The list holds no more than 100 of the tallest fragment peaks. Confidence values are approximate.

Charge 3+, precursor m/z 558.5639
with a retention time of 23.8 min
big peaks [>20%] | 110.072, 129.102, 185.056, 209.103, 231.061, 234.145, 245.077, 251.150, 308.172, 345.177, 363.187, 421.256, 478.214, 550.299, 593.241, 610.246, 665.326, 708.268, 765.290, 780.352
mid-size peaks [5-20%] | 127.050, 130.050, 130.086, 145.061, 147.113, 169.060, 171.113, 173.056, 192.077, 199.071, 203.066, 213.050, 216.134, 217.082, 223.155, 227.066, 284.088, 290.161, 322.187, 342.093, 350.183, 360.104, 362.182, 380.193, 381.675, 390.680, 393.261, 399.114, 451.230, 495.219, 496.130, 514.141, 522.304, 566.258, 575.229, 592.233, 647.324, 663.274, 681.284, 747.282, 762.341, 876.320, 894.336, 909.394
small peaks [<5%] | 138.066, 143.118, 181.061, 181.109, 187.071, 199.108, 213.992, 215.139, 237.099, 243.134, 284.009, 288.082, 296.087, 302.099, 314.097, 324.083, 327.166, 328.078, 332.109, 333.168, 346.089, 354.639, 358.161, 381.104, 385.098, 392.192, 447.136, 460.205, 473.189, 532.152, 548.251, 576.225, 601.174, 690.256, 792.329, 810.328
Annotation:
- y1 +K, 147.113
- y2 +S, 234.145
- y3 +E, 363.187
- y4 +D, 478.214
- y5 +D, 593.241
- y6 +D, 708.268
- y6²⁺, 354.639
- y7 +G, 765.290
- y8 +E, 894.336
- b2 +VA, 171.113
- b3 +H, 308.172
- b4 +L, 421.256
- b5 +E, 550.299
- b6 +D, 665.326
- b6²⁺, 333.168
- b7 +D, 780.352
- b7²⁺, 390.680
- b8 +E, 909.394
- y1-H2O, 129.102
- y1-NH3, 130.086
- y2-H2O, 216.134
- y3-H2O, 345.177
- y4-H2O, 460.205
- y5-H2O, 575.229
- y6-H2O, 690.256
- y7-H2O, 747.282
- y8-H2O, 876.320
- b3-H2O, 290.161
- b7-H2O, 762.341
- b7-H2O²⁺, 381.675
- a2, 143.118
- a4, 393.261
- a5, 522.304
- internal-GD-CO, 145.061
- internal-EG-H2O, 169.060
- internal-GD, 173.056
- internal-AH-CO, 181.109
- internal-EG, 187.071
- internal-ES-H2O, 199.071
- internal-DD-CO, 203.066
- internal-AH, 209.103
- internal-LE-CO, 215.139
- internal-ES, 217.082
- internal-HL-CO, 223.155
- internal-ED-H2O, 227.066
- internal-DD, 231.061
- internal-LE, 243.134
- internal-ED, 245.077
- internal-HL, 251.150
- internal-DEG-H2O, 284.088
- internal-GDD, 288.082
- internal-DEG, 302.099
- internal-DES-H2O, 314.097
- internal-AHL, 322.187
- internal-DES, 332.109
- internal-EDD-H2O, 342.093
- internal-DDD, 346.089
- internal-LED, 358.161
- internal-EDD, 360.104
- internal-HLE-H2O, 362.182
- internal-HLE, 380.193
- internal-DDES, 447.136
- internal-AHLE, 451.230
- internal-LEDD, 473.189
- internal-HLED, 495.219
- H immonium, 110.072
Proposed peptides:
1) VAHLEDDEGDDDESK [99%]
Modifications: none
Error: -0.1 ppm
Bond coverage: 13 of 14
From protein: Mitogen-activated protein kinase kinase kinase kinase 3 (MAP4K3, Q8IVH8)
Organism: Homo sapiens
Observed mass: 1672.670 Da

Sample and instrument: Sample from Homo sapiens. The method of fragmentation was HCD.